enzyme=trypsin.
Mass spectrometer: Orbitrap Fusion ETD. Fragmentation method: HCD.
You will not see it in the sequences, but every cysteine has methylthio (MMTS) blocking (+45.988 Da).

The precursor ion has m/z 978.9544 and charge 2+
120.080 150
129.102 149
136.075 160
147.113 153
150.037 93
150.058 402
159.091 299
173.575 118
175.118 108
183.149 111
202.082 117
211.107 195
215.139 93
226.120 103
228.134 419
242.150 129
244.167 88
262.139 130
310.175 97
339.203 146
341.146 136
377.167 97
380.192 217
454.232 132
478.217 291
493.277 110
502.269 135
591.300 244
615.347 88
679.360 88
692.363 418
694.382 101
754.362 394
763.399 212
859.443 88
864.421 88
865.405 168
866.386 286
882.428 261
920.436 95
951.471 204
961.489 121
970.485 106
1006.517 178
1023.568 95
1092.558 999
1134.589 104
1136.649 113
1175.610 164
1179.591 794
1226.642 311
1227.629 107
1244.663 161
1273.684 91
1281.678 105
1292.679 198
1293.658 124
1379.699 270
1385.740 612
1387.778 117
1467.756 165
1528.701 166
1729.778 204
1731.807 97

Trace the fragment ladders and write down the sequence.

Given a precursor m/z of 978.9544 and a charge of 2+, the neutral mass equals 1955.894 Da.

y-ion series, C-terminus onward, starting at 19.018 (water plus a proton):
y1 147.113: +128.095 = K
y2 262.139: +115.026 = D
y3 377.167: +115.028 = D
y4 478.217: +101.050 = T
y5 591.300: +113.083 = L/I
y6 754.362: +163.062 = Y
y7 882.428: +128.066 = Q
y9 1092.558: +210.130 = perhaps L/I + P (order unknown)
y10 1179.591: +87.033 = S
y11 1292.679: +113.088 = L/I
y12 1379.699: +87.020 = S
y13 1528.701: +149.002 = C(+45.99)
y15 1729.778: +201.077 = perhaps N + S (order unknown)
MH+ exceeds the last y ion by 227.12, corresponding to perhaps A + R, or L/I + N, or Q + V (order unknown)

Putting the steps together: (227.12 Da)(201.077 Da)CSLS(210.130 Da)QYLTDDK. This is not a full sequence. I and L are not distinguished.

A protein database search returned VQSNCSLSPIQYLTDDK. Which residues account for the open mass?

227.12 Da is VQ, whose residues add up to 227.127.
201.077 Da is SN, whose residues add up to 201.075.
210.130 Da is PI, whose residues add up to 210.137.
Whole peptide: calculated 1955.897 Da, measured 1955.894.

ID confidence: almost certain
Fragment ions: 147.11 [y(1)] | 262.14 [y(2)] | 377.17 [y(3)] | 478.22 [y(4)] | 591.30 [y(5)] | 754.36 [y(6)] | 882.43 [y(7)] | 1092.56 [y(9)] | 1179.59 [y(10)] | 1292.68 [y(11)] | 1379.70 [y(12)] | 1528.70 [y(13)] | 1729.78 [y(15)] | 228.13 [b(2)] | 129.10 [y(1)-H2O] | 864.42 [y(7)-H2O] | 211.11 [b(2)-NH3] | 202.08 [SN internal] | 215.14 [LT internal] | 242.15 [IQ internal] | 339.20 [PIQ internal] | 502.27 [PIQY internal] | 615.35 [PIQYL internal] | 136.08 [immonium Y]